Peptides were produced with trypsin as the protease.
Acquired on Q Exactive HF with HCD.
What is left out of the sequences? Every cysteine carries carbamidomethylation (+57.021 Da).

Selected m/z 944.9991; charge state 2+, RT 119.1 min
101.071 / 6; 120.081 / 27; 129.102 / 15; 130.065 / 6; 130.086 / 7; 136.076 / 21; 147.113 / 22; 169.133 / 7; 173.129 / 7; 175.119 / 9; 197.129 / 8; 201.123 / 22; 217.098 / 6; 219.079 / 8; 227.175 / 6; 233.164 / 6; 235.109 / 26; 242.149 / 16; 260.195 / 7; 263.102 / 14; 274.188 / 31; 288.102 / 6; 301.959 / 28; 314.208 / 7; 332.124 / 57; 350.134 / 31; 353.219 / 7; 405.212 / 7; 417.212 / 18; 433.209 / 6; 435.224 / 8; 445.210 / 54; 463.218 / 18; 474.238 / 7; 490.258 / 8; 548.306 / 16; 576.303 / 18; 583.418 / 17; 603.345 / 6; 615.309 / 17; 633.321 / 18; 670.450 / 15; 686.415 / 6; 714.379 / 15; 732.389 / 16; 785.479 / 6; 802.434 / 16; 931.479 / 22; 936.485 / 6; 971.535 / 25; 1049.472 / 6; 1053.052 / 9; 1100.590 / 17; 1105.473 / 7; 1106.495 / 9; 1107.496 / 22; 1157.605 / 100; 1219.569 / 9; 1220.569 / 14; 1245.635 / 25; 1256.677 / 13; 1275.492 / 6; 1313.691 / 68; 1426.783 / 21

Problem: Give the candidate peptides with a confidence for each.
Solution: N(+0.98)FSLLGVGEGEDSPLLLK [99%]

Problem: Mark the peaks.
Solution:
147.113,y1
260.195,y2
583.418,y5
670.450,y6
785.479,y7
971.535,y9
1100.590,y10
1157.605,y11
1256.677,y12
1313.691,y13
1426.783,y14
263.102,b2
350.134,b3
463.218,b4
576.303,b5
633.321,b6
732.389,b7
1219.569,b12
129.102,y1-H2O
130.086,y1-NH3
332.124,b3-H2O
445.210,b4-H2O
615.309,b6-H2O
714.379,b7-H2O
235.109,a2
435.224,a4
548.306,a5
936.485,p-NH3^2
173.129,int SL-CO
201.123,int SL
227.175,int LL
314.208,int SLL
120.081,immonium F

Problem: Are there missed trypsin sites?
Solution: Zero.

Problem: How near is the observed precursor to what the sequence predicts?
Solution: The computed m/z is 944.9988; the error is therefore +0.4 ppm.